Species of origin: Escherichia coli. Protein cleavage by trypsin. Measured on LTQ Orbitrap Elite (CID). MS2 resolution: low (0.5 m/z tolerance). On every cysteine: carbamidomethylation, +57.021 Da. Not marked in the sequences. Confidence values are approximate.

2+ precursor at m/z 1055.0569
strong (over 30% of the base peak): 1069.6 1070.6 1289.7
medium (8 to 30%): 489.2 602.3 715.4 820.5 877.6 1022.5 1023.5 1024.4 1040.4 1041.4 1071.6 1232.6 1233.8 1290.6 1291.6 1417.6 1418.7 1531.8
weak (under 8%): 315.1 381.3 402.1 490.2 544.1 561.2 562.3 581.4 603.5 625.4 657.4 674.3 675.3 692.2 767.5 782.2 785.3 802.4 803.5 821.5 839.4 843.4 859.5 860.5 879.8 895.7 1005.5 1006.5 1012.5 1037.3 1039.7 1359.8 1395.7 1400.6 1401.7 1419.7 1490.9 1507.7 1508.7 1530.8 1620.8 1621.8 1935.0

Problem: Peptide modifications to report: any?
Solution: No, nothing to report.

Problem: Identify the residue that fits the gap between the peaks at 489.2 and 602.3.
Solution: The interval measures 113.1 and matches leucine or isoleucine (L/I), residue mass 113.1.

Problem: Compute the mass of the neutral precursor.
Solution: 2108.099 Da, calculated as (m/z − 1.00728) × 2.

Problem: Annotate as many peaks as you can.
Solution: b3 at 315.1 | y3 at 402.1 | y4 at 489.2 | y4 iso1 at 490.2 | b5-18 at 561.2 | y5 at 602.3 | y5 iso1 at 603.5 | b6-18 at 674.3 | b6-17 at 675.3 | b6 at 692.2 | y6 at 715.4 | b7-18 at 802.4 | b7 at 820.5 | b7 iso1 at 821.5 | y7 at 843.4 | b8-18 at 859.5 | b8 at 877.6 | a9 at 1012.5 | b9-18 at 1022.5 | b9-17 at 1023.5 | b9-17 iso1 at 1024.4 | b9 at 1040.4 | b9 iso1 at 1041.4 | y9 at 1069.6 | y9 iso1 at 1070.6 | y10 at 1232.6 | y11 at 1289.7 | y11 iso1 at 1290.6 | y12-17 at 1400.6 | y12-17 iso1 at 1401.7 | y12 at 1417.6 | y12 iso1 at 1418.7 | b13 at 1507.7 | y13 at 1530.8 | b14 at 1620.8 | b14 iso1 at 1621.8 | b17 at 1935.0

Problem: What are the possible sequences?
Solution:
  SNLTYLQGYPEQLLSQVR: very strong